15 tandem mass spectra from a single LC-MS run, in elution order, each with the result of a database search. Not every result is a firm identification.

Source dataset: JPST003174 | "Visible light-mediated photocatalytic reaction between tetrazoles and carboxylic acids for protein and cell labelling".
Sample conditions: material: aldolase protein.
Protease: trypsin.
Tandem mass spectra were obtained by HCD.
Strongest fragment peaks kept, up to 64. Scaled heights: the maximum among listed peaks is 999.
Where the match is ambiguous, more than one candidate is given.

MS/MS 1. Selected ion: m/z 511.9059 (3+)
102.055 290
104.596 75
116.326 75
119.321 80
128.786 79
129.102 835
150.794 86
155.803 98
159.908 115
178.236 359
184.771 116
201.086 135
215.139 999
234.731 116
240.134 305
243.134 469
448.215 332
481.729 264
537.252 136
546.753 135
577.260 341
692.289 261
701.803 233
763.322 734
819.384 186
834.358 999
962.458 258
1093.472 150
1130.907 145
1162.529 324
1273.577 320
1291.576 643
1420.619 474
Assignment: LEEAEKAADESE(cam)R
Est. probability: 70%
Lower-ranked matches: something else [30%]
Peaks accounted for: 102.055 imm(E), 201.086 int(EA), 215.139 a2, 243.134 b2, 448.215 y3, 481.729 y8++, 537.252 y9-H2O++, 577.260 y4, 692.289 y5, 701.803 y12-H2O++, 763.322 y6, 834.358 y7, 962.458 y8, 1162.529 y10, 1273.577 y11-H2O, 1291.576 y11, 1420.619 y12

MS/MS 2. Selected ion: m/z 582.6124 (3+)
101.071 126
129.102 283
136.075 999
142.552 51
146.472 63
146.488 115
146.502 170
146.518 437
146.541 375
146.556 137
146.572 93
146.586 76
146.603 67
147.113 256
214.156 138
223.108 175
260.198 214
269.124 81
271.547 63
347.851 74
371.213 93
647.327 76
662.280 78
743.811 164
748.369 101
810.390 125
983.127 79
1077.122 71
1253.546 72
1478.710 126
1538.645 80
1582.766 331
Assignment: YSQKEDK(cam)YEEEIK
Est. probability: 25%
Lower-ranked matches: YSQK(cam)EDKYEEEIK [20%]; YSQKE(cam)DKYEEEIK [15%]; YSQKED(cam)KYEEEIK [10%]; something else [30%]
Peaks accounted for (first sequence): 101.071 imm(Q), 129.102 y1-H2O, 136.075 imm(Y), 147.113 y1, 223.108 a2, 260.198 y2, 647.327 y5, 748.369 y11++, 810.390 y6, 1478.710 y11-NH3, 1582.766 y12

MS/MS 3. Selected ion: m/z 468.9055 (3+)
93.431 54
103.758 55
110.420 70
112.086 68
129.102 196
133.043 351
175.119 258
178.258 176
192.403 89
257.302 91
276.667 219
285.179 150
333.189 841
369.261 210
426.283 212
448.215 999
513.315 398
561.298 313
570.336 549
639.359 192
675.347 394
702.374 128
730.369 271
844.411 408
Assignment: RVIGSGC(cam)NLDSAR
Est. probability: 99%
Peaks accounted for: 112.086 imm(R-NH3), 133.043 imm(C(cam)), 175.119 y1, 276.667 b6-H2O++, 333.189 y3, 369.261 b3, 426.283 b4, 448.215 y4, 513.315 b5, 561.298 y5, 570.336 b6, 675.347 y6, 702.374 a7, 730.369 b7, 844.411 b8

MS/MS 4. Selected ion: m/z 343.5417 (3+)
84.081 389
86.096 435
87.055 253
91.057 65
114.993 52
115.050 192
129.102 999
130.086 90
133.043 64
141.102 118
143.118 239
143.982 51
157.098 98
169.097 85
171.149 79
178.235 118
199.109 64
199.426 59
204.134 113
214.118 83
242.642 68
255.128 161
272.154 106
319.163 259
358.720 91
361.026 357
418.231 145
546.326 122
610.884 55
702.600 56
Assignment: GGVVGIKVD(cam)K
Est. probability: 70%
Lower-ranked matches: something else [30%]
Peaks accounted for: 84.081 imm(K-NH3), 86.096 imm(L/I), 87.055 a2, 115.050 b2, 129.102 y1-H2O, 130.086 y1-NH3, 214.118 b3, 319.163 y2, 358.720 y6++, 418.231 y3, 546.326 y4

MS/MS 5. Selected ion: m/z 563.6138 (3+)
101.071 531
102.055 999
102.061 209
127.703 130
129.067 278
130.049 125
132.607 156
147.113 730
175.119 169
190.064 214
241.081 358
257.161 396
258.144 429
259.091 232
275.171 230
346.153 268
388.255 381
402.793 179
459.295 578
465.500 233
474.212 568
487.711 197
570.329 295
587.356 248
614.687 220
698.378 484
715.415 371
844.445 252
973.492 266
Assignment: (cam)-C(cam)KQLEEEQQALQK
Est. probability: 65%
Lower-ranked matches: C(cam)K(cam)QLEEEQQALQK [10%]; something else [25%]
Peaks accounted for (first sequence): 101.071 imm(Q), 102.055 imm(E), 147.113 y1, 190.064 a1, 241.081 int(EE-H2O), 257.161 y2-H2O, 258.144 y2-NH3, 259.091 int(EE), 275.171 y2, 346.153 b2, 388.255 y3, 459.295 y4, 474.212 b3, 487.711 b7++, 570.329 y5-NH3, 587.356 y5, 698.378 y6-NH3, 715.415 y6, 844.445 y7, 973.492 y8

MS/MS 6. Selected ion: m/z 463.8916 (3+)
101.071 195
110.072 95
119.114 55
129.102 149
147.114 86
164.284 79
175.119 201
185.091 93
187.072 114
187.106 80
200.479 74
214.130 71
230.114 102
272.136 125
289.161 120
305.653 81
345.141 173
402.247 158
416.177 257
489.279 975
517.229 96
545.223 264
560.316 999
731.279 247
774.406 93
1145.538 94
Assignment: (cam)-ATDAEADVASLNR
Est. probability: 75%
Lower-ranked matches: something else [25%]
Peaks accounted for: 101.071 a1, 175.119 y1, 187.072 int(DA), 230.114 b2, 272.136 y2-NH3, 289.161 y2, 345.141 b3, 402.247 y3, 416.177 b4, 489.279 y4, 517.229 a5, 545.223 b5, 560.316 y5, 731.279 b7, 774.406 y7

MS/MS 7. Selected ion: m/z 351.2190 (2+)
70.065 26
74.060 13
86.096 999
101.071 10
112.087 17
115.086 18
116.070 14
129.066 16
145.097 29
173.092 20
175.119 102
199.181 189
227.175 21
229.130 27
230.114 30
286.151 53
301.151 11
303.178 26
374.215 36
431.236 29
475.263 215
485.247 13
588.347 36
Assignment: IITAGAR
Est. probability: 99%
Peaks accounted for: 74.060 imm(T), 86.096 imm(L/I), 101.071 int(AG-CO), 112.087 imm(R-NH3), 129.066 int(AG), 145.097 int(TA-CO), 173.092 int(TA), 175.119 y1, 199.181 a2, 227.175 b2, 229.130 y2-NH3, 230.114 int(TAG), 286.151 y3-NH3, 301.151 int(TAGA), 303.178 y3, 374.215 y4, 475.263 y5, 588.347 y6

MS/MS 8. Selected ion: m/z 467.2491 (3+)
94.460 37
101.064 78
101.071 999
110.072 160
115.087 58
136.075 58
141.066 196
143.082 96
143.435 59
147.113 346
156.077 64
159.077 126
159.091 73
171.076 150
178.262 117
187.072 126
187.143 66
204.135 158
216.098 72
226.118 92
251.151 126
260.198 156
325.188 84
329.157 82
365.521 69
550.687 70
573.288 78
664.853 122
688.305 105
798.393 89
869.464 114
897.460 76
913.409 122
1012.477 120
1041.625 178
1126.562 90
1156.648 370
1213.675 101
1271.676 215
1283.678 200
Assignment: ADD(cam)GRPFPQVIK
Est. probability: 70%
Lower-ranked matches: something else [30%]
Peaks accounted for: 101.071 imm(Q), 147.113 y1, 159.077 a2, 187.072 b2, 260.198 y2, 325.188 int(PQV), 664.853 y11++, 913.409 b8, 1041.625 y9, 1213.675 y10

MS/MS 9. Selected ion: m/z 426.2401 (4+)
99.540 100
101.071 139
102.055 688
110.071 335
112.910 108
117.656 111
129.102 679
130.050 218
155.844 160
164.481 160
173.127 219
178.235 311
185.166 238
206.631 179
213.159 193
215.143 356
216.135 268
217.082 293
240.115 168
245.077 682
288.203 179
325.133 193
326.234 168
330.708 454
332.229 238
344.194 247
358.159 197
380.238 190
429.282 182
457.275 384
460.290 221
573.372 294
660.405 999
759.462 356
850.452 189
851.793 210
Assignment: SKQLEDELVSLQK(cam)K
Est. probability: 75%
Lower-ranked matches: something else [25%]
Peaks accounted for: 101.071 imm(Q), 102.055 imm(E), 129.102 y1-H2O, 216.135 b2, 330.708 y5++, 332.229 y2, 344.194 b3, 358.159 int(LED), 380.238 y6++, 429.282 a4, 457.275 b4, 460.290 y3, 573.372 y4, 660.405 y5, 759.462 y6

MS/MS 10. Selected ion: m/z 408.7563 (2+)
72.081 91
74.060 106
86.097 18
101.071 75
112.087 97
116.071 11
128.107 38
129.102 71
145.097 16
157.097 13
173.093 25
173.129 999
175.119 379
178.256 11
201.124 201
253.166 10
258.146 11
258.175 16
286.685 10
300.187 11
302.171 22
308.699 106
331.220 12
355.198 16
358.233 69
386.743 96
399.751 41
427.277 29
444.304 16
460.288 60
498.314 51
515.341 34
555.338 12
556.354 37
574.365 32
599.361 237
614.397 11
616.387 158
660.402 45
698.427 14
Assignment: TVTALRR
Est. probability: 99%
Peaks accounted for: 72.081 imm(V), 74.060 a1, 86.097 imm(L/I), 112.087 imm(R-NH3), 145.097 int(TA-CO), 173.093 int(TA), 173.129 a2, 175.119 y1, 201.124 b2, 258.175 y4++, 300.187 y5-NH3++, 302.171 b3, 308.699 y5++, 331.220 y2, 355.198 b4-H2O, 358.233 y6++, 399.751 parent-H2O++, 427.277 y3-NH3, 444.304 y3, 498.314 y4-NH3, 515.341 y4, 599.361 y5-NH3, 616.387 y5, 698.427 y6-NH3

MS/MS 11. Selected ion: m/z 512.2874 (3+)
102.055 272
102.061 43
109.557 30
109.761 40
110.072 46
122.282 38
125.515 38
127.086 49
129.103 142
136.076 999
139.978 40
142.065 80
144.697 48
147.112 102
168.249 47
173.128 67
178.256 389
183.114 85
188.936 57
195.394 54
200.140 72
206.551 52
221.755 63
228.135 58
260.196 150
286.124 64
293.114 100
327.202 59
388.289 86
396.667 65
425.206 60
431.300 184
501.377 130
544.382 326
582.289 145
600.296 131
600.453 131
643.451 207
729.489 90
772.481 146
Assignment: QVVDSAYEVIK(carb)LK
Est. probability: 90%
Peaks accounted for: 102.055 imm(E), 129.103 y1-H2O, 136.076 imm(Y), 147.112 y1, 200.140 a2, 228.135 b2, 260.196 y2, 293.114 int(YE), 327.202 b3, 425.206 b4-NH3, 431.300 y3, 544.382 y4, 582.289 b6-H2O, 600.296 b6, 643.451 y5, 772.481 y6

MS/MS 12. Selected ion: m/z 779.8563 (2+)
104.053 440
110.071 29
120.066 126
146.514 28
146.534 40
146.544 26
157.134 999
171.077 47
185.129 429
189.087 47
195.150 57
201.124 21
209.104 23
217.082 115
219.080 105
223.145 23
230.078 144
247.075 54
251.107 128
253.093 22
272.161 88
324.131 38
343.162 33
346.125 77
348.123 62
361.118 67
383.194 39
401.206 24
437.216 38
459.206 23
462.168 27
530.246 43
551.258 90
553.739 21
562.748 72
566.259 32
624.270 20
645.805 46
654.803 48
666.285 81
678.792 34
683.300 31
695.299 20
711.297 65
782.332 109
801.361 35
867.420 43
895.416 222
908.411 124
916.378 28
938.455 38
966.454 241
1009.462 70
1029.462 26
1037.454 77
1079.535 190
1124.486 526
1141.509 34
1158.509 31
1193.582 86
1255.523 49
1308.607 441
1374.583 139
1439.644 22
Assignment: AISEELDHALNDMT
Est. probability: 99%
Peaks accounted for: 104.053 imm(M), 110.071 imm(H), 120.066 y1, 157.134 a2, 185.129 b2, 189.087 int(SE-CO), 201.124 int(IS), 209.104 int(HA), 217.082 int(SE), 219.080 int(DM-CO), 230.078 int(ND), 247.075 int(DM), 251.107 y2, 253.093 int(DH), 272.161 b3, 324.131 int(DHA), 343.162 int(LND), 346.125 int(SEE), 348.123 y3-H2O, 361.118 int(NDM), 383.194 b4-H2O, 401.206 b4, 437.216 int(LDHA), 459.206 int(ISEE), 462.168 y4-H2O, 530.246 b5, 645.805 b12-H2O++, 654.803 b12++, 678.792 y12-H2O++, 801.361 y7, 867.420 a8, 895.416 b8, 916.378 y8, 938.455 a9, 966.454 b9, 1029.462 y9, 1079.535 b10, 1158.509 y10, 1193.582 b11, 1308.607 b12, 1374.583 y12, 1439.644 b13

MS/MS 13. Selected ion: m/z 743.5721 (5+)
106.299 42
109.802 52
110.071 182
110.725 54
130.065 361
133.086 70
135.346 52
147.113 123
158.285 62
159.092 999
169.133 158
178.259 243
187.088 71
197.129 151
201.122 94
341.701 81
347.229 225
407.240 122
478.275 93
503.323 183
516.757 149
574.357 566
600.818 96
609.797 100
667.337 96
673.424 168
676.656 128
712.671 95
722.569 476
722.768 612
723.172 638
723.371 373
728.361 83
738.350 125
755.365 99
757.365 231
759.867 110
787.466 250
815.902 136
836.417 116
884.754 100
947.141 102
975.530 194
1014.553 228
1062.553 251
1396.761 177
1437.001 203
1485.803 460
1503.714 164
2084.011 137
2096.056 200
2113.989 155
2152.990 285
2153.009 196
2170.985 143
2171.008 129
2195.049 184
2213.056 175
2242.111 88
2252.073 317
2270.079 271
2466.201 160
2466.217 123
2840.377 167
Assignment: LGVHALSC(cam)HGWILGEH(cam)GDSSVPVWSGMNVAGVSLK
Est. probability: 35%
Lower-ranked matches: LGVHALSC(cam)HGWILGEHGD(cam)SSVPVWSGMNVAGVSLK [10%]; LGVHALSC(cam)H(cam)GWILGEHGDSSVPVWSGMNVAGVSLK [5%]; LGVHALSC(cam)HGWILGE(cam)HGDSSVPVWSGMNVAGVSLK [5%]; something else [45%]
Peaks accounted for (first sequence): 110.071 imm(H), 147.113 y1, 159.092 imm(W), 169.133 int(VP-CO), 197.129 int(VP), 201.122 int(LS), 347.229 y3, 407.240 b4, 478.275 b5, 503.323 y5, 516.757 b10++, 574.357 y6, 609.797 b11++, 673.424 y7, 757.365 b21+++, 787.466 y8, 975.530 y10, 1062.553 y11, 2152.990 b20-H2O, 2171.008 b20, 2195.049 y21-H2O, 2213.056 y21, 2252.073 b21-H2O, 2270.079 b21, 2466.201 b23

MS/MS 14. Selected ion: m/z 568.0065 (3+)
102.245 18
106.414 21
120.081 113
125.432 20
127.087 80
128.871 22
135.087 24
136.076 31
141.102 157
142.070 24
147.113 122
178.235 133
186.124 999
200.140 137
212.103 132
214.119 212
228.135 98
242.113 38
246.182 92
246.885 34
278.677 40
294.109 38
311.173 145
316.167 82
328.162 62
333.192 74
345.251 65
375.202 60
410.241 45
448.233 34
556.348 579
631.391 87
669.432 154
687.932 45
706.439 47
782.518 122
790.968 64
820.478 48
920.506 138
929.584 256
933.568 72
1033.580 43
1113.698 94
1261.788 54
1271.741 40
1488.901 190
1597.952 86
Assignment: NVNIFK(cam)FIIPNVVK
Est. probability: 75%
Lower-ranked matches: something else [25%]
Peaks accounted for: 120.081 imm(F), 147.113 y1, 186.124 a2, 200.140 int(NI-CO), 212.103 int(PN), 214.119 b2, 228.135 int(NI), 246.182 y2, 278.677 y5++, 311.173 int(PNV), 328.162 b3, 333.192 int(FK(cam)), 345.251 y3, 375.202 int(NIF), 410.241 int(PNVV), 556.348 y5, 631.391 y10++, 669.432 y6, 687.932 y11++, 782.518 y7, 920.506 b7, 929.584 y8, 1033.580 b8, 1488.901 y12

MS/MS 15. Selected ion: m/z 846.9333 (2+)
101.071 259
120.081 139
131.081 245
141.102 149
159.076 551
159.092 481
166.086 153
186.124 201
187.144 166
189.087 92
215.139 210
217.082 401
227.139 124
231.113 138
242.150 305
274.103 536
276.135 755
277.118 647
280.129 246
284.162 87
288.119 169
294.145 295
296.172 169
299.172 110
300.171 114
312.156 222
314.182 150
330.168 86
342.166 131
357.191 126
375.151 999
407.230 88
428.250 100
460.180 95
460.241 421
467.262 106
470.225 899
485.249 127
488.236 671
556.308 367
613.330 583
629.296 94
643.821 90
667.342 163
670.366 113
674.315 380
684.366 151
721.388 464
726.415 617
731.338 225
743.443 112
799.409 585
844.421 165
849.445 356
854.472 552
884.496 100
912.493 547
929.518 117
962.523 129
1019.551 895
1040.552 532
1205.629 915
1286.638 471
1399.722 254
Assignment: SADTLWGIQK(cam)ELQF
Est. probability: 45%
Lower-ranked matches: SADTLWGIQKE(cam)LQF [30%]; something else [25%]
Peaks accounted for (first sequence): 101.071 imm(Q), 120.081 imm(F), 131.081 a2, 159.076 b2, 159.092 imm(W), 166.086 y1, 187.144 int(TL-CO), 189.087 int(DT-CO), 215.139 int(TL), 217.082 int(DT), 242.150 int(IQ), 274.103 b3, 276.135 y2-H2O, 277.118 y2-NH3, 288.119 int(ADT), 294.145 y2, 299.172 int(GIQ), 300.171 int(LW), 312.156 int(DTL-H2O), 314.182 int(QK(cam)), 330.168 int(DTL), 357.191 int(LWG), 375.151 b4, 407.230 y3, 428.250 int(K(cam)EL), 460.241 a5, 470.225 b5-H2O, 485.249 int(WGIQ), 488.236 b5, 556.308 int(IQK(cam)E), 643.821 b11++, 674.315 b6, 721.388 y5, 731.338 b7, 844.421 b8, 849.445 y6, 962.523 y7, 1019.551 y8, 1205.629 y9, 1286.638 b11, 1399.722 b12